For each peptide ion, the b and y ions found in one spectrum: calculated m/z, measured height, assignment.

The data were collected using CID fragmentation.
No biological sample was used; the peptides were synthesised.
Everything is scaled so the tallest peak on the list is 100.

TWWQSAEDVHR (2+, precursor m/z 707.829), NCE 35
[288.13 31] = b2
[312.18 13] = y2
[328.16 1] = y5^2
[407.20 1] = y7^2
[411.25 15] = y3
[471.23 1] = y8^2
[474.21 14] = b3
[526.27 21] = y4
[564.27 100] = y9^2
[602.27 9] = b4
[655.32 26] = y5
[657.30 13] = y10^2
[689.30 9] = b5
[726.35 30] = y6
[760.34 4] = b6
[813.38 77] = y7
[889.38 3] = b7
[941.44 44] = y8
[1004.41 5] = b8
[1103.48 4] = b9
[1127.52 56] = y9
[1240.54 12] = b10
[1313.60 1] = y10

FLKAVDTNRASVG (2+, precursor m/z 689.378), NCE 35
[261.16 3] = b2
[262.14 1] = y3
[302.16 1] = y6^2
[333.18 1] = y4
[388.22 1] = b7^2
[389.25 5] = b3
[410.20 3] = y8^2
[445.24 1] = b8^2
[460.29 26] = b4
[489.28 4] = y5
[495.25 1] = y10^2
[523.29 5] = b9^2
[558.81 9] = b10^2
[559.30 100] = y11^2
[559.36 100] = b5
[602.33 26] = b11^2
[603.32 9] = y6
[651.86 75] = b12^2
[674.39 23] = b6
[704.37 38] = y7
[775.43 2] = b7
[819.40 42] = y8
[889.48 1] = b8
[918.46 50] = y9
[989.50 55] = y10
[1045.58 2] = b9
[1116.62 2] = b10
[1117.60 11] = y11
[1203.65 1] = b11
[1230.68 1] = y12

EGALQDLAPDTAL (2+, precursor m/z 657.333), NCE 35
[187.07 1] = b2
[203.14 1] = y2
[258.11 1] = b3
[304.19 1] = y3
[371.19 1] = b4
[419.21 1] = y4
[499.25 5] = b5
[516.27 96] = y5
[587.30 38] = y6
[614.28 4] = b6
[700.39 1] = y7
[727.36 35] = b7
[798.40 100] = b8
[815.41 6] = y8
[895.45 1] = b9
[943.47 2] = y9
[1010.48 1] = b10
[1056.56 1] = y10
[1111.53 4] = b11
[1127.59 1] = y11
[1182.56 3] = b12
[1184.62 1] = y12

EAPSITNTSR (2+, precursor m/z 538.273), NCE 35
[175.12 1] = y1
[201.09 1] = b2
[262.15 2] = y2
[298.14 1] = b3
[346.19 1] = y6^2
[363.20 3] = y3
[385.17 1] = b4
[438.23 100] = y8^2
[473.75 1] = y9^2
[477.24 7] = y4
[498.26 2] = b5
[578.29 33] = y5
[599.30 1] = b6
[691.37 3] = y6
[713.35 1] = b7
[778.41 2] = y7
[814.39 1] = b8
[875.46 5] = y8
[901.43 1] = b9
[946.50 1] = y9

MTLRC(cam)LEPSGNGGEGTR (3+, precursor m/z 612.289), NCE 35
[175.12 1] = y1
[233.10 1] = b2
[260.13 1] = y5^2
[276.17 1] = y2
[331.66 1] = b5^2
[333.19 5] = y3
[345.66 1] = y7^2
[374.17 6] = y8^2
[388.20 4] = b6^2
[417.69 1] = y9^2
[452.72 46] = b7^2
[462.23 2] = y4
[466.22 100] = y10^2
[501.25 5] = b8^2
[502.28 2] = b4
[519.25 6] = y5
[530.74 5] = y11^2
[544.77 8] = b9^2
[573.28 7] = b10^2
[576.27 13] = y6
[587.28 1] = y12^2
[630.30 7] = b11^2
[658.81 6] = b12^2
[662.31 2] = b5
[667.29 1] = y13^2
[687.32 2] = b13^2
[690.32 8] = y7
[745.34 3] = y14^2
[747.34 9] = y8
[751.84 4] = b14^2
[775.40 9] = b6
[801.89 7] = y15^2
[830.87 1] = b16^2
[834.37 5] = y9
[852.41 3] = y16^2
[904.44 73] = b7
[931.42 40] = y10
[1001.49 1] = b8
[1060.47 1] = y11
[1088.52 1] = b9
[1145.54 1] = b10

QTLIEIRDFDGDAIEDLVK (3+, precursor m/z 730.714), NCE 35
[230.11 3] = b2
[246.18 2] = y2
[302.17 1] = y5^2
[343.20 2] = b3
[358.71 2] = y6^2
[359.27 9] = y3
[394.23 2] = y7^2
[427.76 3] = b7^2
[451.75 1] = y8^2
[456.28 2] = b4
[474.29 9] = y4
[480.26 1] = y9^2
[485.27 1] = b8^2
[558.81 3] = b9^2
[585.32 3] = b5
[603.33 41] = y5
[611.30 2] = y11^2
[616.32 8] = b10^2
[644.83 5] = b11^2
[698.41 5] = b6
[702.34 10] = b12^2
[716.42 33] = y6
[737.86 1] = b13^2
[746.87 31] = y13^2
[787.46 29] = y7
[794.40 7] = b14^2
[803.41 89] = y14^2
[854.51 1] = b7
[858.93 19] = b15^2
[867.93 100] = y15^2
[902.48 7] = y8
[916.44 3] = b16^2
[924.47 48] = y16^2
[959.50 34] = y9
[969.54 2] = b8
[981.01 72] = y17^2
[1022.52 9] = b18^2
[1031.54 6] = y18^2
[1074.53 11] = y10
[1116.60 1] = b9
[1221.60 6] = y11
[1231.63 1] = b10
[1288.65 1] = b11
[1336.63 1] = y12
[1403.68 1] = b12

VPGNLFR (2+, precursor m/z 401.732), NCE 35
[175.12 1] = y1
[197.13 2] = b2
[254.15 1] = b3
[275.16 1] = y4^2
[303.67 1] = y5^2
[322.19 1] = y2
[352.20 100] = y6^2
[368.19 1] = b4
[435.27 1] = y3
[481.28 1] = b5
[549.31 1] = y4
[606.34 11] = y5
[628.35 1] = b6
[703.39 7] = y6

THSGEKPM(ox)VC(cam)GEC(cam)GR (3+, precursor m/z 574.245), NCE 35
[175.12 1] = y1
[232.14 1] = y2
[239.11 11] = b2
[261.11 1] = y4^2
[326.15 1] = b3
[369.64 1] = y6^2
[383.17 1] = b4
[392.17 2] = y3
[419.17 1] = y7^2
[442.70 1] = b8^2
[492.23 1] = b9^2
[492.69 1] = y8^2
[521.21 1] = y4
[578.24 1] = y5
[600.76 1] = b11^2
[605.26 2] = y10^2
[640.30 1] = b6
[665.28 1] = b12^2
[669.78 1] = y11^2
[698.29 38] = y12^2
[737.36 1] = b7
[738.27 3] = y6
[741.81 100] = y13^2
[745.30 1] = b13^2
[773.81 1] = b14^2
[810.34 1] = y14^2
[837.33 1] = y7
[884.39 1] = b8
[983.46 1] = b9
[984.37 1] = y8
[1081.42 3] = y9
[1395.58 1] = y12

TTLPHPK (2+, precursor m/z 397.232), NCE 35
[147.11 12] = y1
[203.10 36] = b2
[244.17 26] = y2
[296.18 10] = y5^2
[316.19 8] = b3
[324.18 3] = b6^2
[346.71 10] = y6^2
[381.22 21] = y3
[413.24 3] = b4
[478.28 100] = y4
[550.30 29] = b5
[591.36 89] = y5
[647.35 17] = b6
[692.41 7] = y6

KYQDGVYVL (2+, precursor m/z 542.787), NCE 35
[231.17 13] = y2
[268.13 1] = b4^2
[292.17 1] = b2
[346.17 1] = b6^2
[394.23 39] = y3
[420.22 6] = b3
[427.71 15] = b7^2
[477.24 100] = b8^2
[493.30 1] = y4
[535.25 3] = b4
[550.32 1] = y5
[592.27 1] = b5
[665.35 4] = y6
[691.34 64] = b6
[793.41 1] = y7
[854.40 43] = b7
[953.47 48] = b8
[956.47 1] = y8

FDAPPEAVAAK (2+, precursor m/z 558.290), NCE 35
[218.15 3] = y2
[230.15 1] = y5^2
[263.10 49] = b2
[289.19 9] = y3
[294.67 1] = y6^2
[334.14 36] = b3
[343.20 3] = y7^2
[388.26 3] = y4
[391.72 95] = y8^2
[427.24 65] = y9^2
[431.19 6] = b4
[459.29 3] = y5
[528.25 1] = b5
[588.34 1] = y6
[657.29 1] = b6
[685.39 49] = y7
[728.33 1] = b7
[782.44 100] = y8
[827.39 5] = b8
[853.48 51] = y9
[898.43 2] = b9
[968.50 4] = y10
[969.47 4] = b10